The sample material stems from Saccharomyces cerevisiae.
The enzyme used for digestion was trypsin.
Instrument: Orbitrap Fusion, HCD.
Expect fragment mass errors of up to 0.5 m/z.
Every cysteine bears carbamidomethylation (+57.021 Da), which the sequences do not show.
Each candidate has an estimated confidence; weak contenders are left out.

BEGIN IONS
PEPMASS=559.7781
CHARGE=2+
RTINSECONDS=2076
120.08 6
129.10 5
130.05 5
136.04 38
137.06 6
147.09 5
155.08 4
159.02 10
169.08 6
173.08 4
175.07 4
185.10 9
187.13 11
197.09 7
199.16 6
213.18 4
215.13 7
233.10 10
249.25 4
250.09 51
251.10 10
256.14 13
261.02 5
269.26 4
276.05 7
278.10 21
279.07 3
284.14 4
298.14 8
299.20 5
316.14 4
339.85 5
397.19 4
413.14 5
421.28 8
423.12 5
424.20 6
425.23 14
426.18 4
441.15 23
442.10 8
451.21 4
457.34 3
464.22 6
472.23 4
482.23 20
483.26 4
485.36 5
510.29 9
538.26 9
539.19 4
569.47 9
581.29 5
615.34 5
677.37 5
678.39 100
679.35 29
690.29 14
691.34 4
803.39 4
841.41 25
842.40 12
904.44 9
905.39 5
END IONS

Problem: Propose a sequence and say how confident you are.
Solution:
#1 NYYPVPEAR(+10) (very strong)

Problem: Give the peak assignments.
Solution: 678.39 y6, 250.09 a2, 136.04 imm(Y), 679.35 y6 M+1, 841.41 y7, 441.15 b3, 278.10 b2, 482.23 y4, 256.14 y2, 842.40 y7 M+1, 538.26 b4, 185.10 y1, 442.10 b3 M+1, 421.28 y7^2, 464.22 y4-H2O, 424.20 b3-NH3, 581.29 y5, 261.02 b2-NH3, 413.14 a3, 423.12 b3-H2O, 539.19 b4 M+1, 483.26 y4 M+1